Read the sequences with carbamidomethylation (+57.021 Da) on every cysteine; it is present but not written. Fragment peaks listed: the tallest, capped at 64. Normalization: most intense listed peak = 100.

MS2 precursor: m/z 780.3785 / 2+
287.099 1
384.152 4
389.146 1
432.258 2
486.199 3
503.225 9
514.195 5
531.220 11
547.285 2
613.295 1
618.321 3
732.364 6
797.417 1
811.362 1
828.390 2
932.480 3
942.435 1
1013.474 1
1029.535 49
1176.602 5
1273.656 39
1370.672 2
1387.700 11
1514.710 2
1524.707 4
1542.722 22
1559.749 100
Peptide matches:
  GDNPFPK(+72.02)NADGTVR	0.75
  something else	0.25
Observed mass: 1558.742 Da
Assignments: 287.099 is b3, 384.152 is b4, 432.258 is y4, 503.225 is a5, 514.195 is b5-NH3, 531.220 is b5, 547.285 is y5, 618.321 is y6, 732.364 is y7, 811.362 is b7-NH3, 828.390 is b7, 932.480 is y8, 942.435 is b8, 1013.474 is b9, 1029.535 is y9, 1176.602 is y10, 1273.656 is y11, 1370.672 is y12-NH3, 1387.700 is y12, 1559.749 is p

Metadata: Taxonomy: Mus musculus. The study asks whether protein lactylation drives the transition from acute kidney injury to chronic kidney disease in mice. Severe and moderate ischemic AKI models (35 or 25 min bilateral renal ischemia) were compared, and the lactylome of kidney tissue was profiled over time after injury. Sample details: material: kidney. Enzymatic digestion was performed using trypsin. Instrument | timsTOF Pro. These are deconvoluted peaks, so an ion of higher charge, the precursor included, can appear at its 1+ m/z.